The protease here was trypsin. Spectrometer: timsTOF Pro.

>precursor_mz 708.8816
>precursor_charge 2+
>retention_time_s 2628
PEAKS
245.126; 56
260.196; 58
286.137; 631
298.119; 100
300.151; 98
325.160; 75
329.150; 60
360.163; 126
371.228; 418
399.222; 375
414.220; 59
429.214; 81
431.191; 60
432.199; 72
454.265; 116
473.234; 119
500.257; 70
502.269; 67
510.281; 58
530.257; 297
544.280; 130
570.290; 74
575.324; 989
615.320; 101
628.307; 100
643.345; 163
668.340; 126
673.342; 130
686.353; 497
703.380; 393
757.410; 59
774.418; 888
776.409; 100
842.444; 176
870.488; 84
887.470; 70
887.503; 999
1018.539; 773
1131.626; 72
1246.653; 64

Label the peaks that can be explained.
y2: 260.196
y5: 575.324
y6: 703.380
y7: 774.418
y8: 887.503
y9: 1018.539
y10: 1131.626
y11: 1246.653
b3: 286.137
b4: 399.222
b5: 530.257
b6: 643.345
b8: 842.444
y6-NH3: 686.353
y8-NH3: 870.488
y11-NH3(2+): 615.320
a4: 371.228
a5: 502.269
int PSMI: 429.214

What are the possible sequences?
AVDLMLAQPSMIK (99%)

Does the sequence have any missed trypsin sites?
No site was missed.